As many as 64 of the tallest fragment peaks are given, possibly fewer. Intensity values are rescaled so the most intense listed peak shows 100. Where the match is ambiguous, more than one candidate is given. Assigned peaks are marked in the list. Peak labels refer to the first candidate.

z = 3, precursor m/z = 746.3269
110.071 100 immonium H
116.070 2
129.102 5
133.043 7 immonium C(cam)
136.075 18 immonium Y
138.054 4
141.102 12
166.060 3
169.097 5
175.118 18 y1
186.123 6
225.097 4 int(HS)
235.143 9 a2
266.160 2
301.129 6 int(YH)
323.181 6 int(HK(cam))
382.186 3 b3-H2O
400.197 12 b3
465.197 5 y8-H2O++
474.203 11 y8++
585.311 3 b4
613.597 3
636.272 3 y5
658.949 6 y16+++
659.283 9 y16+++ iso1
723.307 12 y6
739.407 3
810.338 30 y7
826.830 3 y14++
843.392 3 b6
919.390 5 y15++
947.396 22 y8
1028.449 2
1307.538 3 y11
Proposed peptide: VYHK(cam)EESSC(cam)IHSSC(cam)TAER
ID confidence: 85%
Also possible: something else (15%)
PTMs: carbamidomethylation on K4, carbamidomethylation on C9 and carbamidomethylation on C14
Chemical formula: C90H141N29O34S2
Theoretical neutral mass: 2235.9637 Da
Precursor error: -2.2 ppm
Cleavages seen: 10 of 17
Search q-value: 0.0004
Order taken from the database: V1-Y2, S8-I10, C14-E17

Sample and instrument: Taxon: Rattus norvegicus. Recorded for this sample: method: nanoLC-MS/MS, data-dependent acquisition, label-free. The proteins had been digested by trypsin.